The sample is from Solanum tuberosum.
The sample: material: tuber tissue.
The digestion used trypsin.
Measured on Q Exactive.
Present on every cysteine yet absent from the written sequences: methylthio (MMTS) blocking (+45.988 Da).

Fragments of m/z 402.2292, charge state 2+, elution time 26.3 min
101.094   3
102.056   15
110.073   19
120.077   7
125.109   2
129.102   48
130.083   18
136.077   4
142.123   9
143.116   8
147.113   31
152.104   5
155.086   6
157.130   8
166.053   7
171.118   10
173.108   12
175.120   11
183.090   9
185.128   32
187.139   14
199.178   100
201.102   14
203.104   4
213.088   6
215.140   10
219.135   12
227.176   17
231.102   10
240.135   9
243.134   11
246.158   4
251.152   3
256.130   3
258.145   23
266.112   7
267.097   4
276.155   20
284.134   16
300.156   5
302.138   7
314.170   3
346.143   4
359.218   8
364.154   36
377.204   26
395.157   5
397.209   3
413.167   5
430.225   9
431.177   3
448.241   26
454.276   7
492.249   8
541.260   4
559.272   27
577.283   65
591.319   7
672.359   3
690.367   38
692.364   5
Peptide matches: {"LLEATEK": 0.99}
Mods: none | Chemical formula: C35H62N8O13 | Precursor mass error: +0.3 ppm | Bonds covered: 6 of 6 | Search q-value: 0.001 | Measured neutral mass: 802.444 Da | Order not fixed by the main ion series: none
Fragment ions: E immonium at 102.06, y1-H2O at 129.10, y1 at 147.11, a2 at 199.18, int LE-CO at 215.14, b2 at 227.18, int LE at 243.13, y2-H2O at 258.15, y2 at 276.16, int LEA at 314.17, y3 at 377.20, int EATE at 431.18, y4 at 448.24, y5-H2O at 559.27, y5 at 577.28, y6-H2O at 672.36, y6 at 690.37